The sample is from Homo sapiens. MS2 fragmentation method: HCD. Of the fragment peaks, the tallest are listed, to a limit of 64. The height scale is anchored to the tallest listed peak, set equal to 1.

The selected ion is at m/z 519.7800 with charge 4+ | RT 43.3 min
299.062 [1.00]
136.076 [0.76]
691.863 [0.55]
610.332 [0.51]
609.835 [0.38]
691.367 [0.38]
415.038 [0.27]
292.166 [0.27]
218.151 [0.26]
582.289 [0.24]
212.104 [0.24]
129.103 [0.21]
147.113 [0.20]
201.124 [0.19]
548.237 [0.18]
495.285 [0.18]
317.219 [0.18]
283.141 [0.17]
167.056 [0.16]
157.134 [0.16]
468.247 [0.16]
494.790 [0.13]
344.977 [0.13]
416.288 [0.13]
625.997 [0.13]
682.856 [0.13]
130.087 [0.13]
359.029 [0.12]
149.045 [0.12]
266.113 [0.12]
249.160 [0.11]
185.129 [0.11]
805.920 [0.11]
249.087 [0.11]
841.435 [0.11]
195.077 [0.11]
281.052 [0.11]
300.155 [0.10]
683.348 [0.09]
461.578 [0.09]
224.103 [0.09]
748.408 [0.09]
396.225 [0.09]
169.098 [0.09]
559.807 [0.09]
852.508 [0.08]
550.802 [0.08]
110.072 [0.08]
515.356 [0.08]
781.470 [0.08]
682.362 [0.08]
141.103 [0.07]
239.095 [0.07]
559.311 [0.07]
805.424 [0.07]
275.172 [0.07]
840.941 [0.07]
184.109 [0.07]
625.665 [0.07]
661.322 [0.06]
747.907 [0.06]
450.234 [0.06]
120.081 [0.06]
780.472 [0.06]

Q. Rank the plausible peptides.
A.
#1 NPALADIYTEHAHQVVVAK	very strong

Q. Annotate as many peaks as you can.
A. Imm-Y = 136.076; y12++ isotope = 691.863; y11++ isotope = 610.332; y11++ = 609.835; y12++ = 691.367; y2+ = 218.151; b6+ = 582.289; b2+ = 212.104; y1-H2O+ = 129.103; y1+ = 147.113; y2-NH3+ = 201.124; y3+ = 317.219; b3+ = 283.141; int AL-CO = 157.134; int PALAD = 468.247; y9++ = 494.790; y4+ = 416.288; y12-NH3++ = 682.856; y1-NH3+ = 130.087; b3-NH3+ = 266.113; int AL = 185.129; y14++ isotope = 805.920; y15++ isotope = 841.435; b2-NH3+ = 195.077; int LAD = 300.155; y13++ isotope = 748.408; b4+ = 396.225; int PA = 169.098; y10++ isotope = 559.807; y10-NH3++ = 550.802; Imm-H = 110.072; y5+ = 515.356; y12-H2O++ = 682.362; int PA-CO = 141.103; y10++ = 559.311; y14++ = 805.424; y15++ = 840.941; a2+ = 184.109; y13++ = 747.907; b5-NH3+ = 450.234; y7+ = 780.472

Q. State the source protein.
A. WD repeat-containing protein 1 (WDR1, O75083), residues 47 to 65.